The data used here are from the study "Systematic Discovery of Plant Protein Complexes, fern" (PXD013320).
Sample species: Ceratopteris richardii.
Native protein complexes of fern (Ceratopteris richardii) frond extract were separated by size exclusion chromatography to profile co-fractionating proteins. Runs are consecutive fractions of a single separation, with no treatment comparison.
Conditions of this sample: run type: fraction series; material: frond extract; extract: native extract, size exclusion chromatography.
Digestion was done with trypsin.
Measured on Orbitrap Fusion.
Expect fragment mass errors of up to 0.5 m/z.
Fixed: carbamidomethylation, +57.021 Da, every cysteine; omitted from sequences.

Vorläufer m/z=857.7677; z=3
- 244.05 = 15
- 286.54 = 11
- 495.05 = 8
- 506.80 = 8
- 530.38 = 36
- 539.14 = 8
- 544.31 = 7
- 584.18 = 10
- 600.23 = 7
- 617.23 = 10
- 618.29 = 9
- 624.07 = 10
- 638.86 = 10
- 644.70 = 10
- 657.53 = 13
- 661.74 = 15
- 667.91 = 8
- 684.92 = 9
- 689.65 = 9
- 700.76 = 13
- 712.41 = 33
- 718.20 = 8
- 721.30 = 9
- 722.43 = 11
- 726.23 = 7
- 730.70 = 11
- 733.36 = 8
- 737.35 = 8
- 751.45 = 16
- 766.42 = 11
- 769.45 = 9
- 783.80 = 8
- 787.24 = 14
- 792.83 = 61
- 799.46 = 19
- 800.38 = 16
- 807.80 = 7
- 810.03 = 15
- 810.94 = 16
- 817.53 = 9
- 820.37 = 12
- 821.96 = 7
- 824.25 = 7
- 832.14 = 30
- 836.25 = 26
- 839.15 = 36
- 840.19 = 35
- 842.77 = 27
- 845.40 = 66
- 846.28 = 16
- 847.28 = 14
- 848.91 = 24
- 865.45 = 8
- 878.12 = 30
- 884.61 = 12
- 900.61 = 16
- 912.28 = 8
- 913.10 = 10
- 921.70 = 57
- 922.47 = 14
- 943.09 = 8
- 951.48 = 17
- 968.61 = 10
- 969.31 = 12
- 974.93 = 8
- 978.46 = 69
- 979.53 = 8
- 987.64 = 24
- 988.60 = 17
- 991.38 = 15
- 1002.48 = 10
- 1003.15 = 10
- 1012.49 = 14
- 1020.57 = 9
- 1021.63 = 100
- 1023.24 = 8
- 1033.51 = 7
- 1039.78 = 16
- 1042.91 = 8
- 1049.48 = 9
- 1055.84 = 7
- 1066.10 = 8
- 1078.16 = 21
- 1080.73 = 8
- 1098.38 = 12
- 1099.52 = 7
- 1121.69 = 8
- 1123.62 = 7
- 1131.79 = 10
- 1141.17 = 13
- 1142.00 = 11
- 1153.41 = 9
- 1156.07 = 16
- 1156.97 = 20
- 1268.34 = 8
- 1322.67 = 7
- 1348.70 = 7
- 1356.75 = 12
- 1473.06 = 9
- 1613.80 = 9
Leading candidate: [Acetyl]-MDQISISANQFHAVSTPTVDIVR
Confidence: confident, 99%
Modifications: acetylation on the N-terminus; Calculated mass: 2570.2799 Da; Precursor error: +0.5 ppm; Intensity explained: 35%; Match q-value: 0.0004; From protein: Cupin type-2 domain-containing protein (KP509_07G073300, A0A8T2UB66); Protein positions: 1-23; Taxon: Ceratopteris richardii
Labelled peaks:
ion	m/z
y8	900.61
y9	987.64
y15++	842.77
y17++	921.70
y18++	978.46
y19++	1021.63
y20++	1078.16
b4	530.38
b5	617.23
b7	817.53
b9	1002.48
b14++	792.83
b5-NH3	600.23
b6-H2O or y13-H2O++	712.41
y7 or b7-H2O	799.46
y16++ or b16-H2O++	878.12
y9 M+1	988.60